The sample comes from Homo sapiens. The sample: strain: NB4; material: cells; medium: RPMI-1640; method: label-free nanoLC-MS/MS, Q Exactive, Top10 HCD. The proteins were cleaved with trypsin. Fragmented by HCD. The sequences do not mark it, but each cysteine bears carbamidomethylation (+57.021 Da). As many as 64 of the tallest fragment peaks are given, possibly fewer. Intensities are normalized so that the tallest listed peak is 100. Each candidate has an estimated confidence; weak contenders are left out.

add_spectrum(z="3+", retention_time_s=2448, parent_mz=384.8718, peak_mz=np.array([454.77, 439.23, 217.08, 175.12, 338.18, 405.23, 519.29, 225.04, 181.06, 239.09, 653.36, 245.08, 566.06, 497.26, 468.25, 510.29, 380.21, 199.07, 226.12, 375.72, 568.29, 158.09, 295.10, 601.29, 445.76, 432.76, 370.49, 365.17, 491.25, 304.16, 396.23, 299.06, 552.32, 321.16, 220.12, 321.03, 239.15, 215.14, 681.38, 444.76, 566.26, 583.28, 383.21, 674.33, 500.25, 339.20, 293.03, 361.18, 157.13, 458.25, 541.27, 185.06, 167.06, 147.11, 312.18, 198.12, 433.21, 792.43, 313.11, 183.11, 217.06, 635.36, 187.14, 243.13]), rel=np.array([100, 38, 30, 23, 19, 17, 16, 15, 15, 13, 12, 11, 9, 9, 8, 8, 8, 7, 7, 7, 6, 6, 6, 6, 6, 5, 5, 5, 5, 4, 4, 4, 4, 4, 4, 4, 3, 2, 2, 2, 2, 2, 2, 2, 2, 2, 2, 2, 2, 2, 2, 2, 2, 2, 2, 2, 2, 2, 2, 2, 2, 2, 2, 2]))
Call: DEVRTLTYR - 0.99
Molecular formula: C49H81N15O17; Precursor error: +0.1 ppm; Intensity explained: 63%; Bond coverage: 8 of 8; Observed mass: 1151.594 Da; Order not shown by the fragments: none
Matched peaks: 454.77 = y7++; 439.23 = y3; 217.08 = a2; 175.12 = y1; 338.18 = y2; 405.23 = y6++; 519.29 = y8++; 653.36 = y5; 245.08 = b2; 510.29 = y8-H2O++; 158.09 = y1-NH3; 601.29 = b5; 445.76 = y7-H2O++; 396.23 = y6-H2O++; 552.32 = y4; 321.16 = y2-NH3; 220.12 = y3++; 215.14 = internal-TL; 583.28 = b5-H2O; 500.25 = b4; 792.43 = y6-NH3; 187.14 = internal-TL-CO